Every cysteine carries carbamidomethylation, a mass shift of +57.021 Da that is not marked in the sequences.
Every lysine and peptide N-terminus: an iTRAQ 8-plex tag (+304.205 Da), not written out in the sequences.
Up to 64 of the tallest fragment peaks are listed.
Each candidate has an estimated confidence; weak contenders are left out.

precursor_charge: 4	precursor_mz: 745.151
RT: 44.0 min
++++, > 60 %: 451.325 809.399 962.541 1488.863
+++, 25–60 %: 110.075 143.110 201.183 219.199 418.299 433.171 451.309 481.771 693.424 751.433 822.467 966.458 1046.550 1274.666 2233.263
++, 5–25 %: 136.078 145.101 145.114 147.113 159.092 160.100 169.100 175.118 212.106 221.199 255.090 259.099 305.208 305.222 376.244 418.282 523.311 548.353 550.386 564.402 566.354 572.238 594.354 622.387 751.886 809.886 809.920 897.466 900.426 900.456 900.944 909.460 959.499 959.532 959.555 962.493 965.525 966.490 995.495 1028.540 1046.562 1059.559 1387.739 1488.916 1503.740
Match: GLFAEHSPMLDDISVVPNWNK - confident
Formula: C121[13C]14H209N33[15N]2O38S | Monoisotopic mass: 2976.5629 Da | Explained intensity: 36% | Neutral mass: 2976.575 Da
Annotation: {"451.325": "y1", "751.433": "y3", "962.541": "y5", "481.771": "y5 2+", "622.387": "b3", "693.424": "b4", "822.467": "b5", "959.532": "b6", "1046.562": "b7", "1274.666": "b9", "1387.739": "b10", "751.886": "b11 2+", "809.399": "b12 2+", "909.460": "b14 2+", "1028.540": "b7-H2O", "900.456": "b14-H2O 2+", "572.238": "int PMLDD", "159.092": "imm W"}

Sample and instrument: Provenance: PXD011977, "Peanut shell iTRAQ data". Taxonomy: Arachis hypogaea. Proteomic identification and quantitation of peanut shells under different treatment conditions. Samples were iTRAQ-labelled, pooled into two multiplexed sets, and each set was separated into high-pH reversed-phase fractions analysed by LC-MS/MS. Sample details: run type: fraction series; material: shell; extract: high-pH reversed-phase peptide fraction; itraq channels: mixed treatment conditions. The digest was prepared with trypsin. Instrument of acquisition: TripleTOF 5600.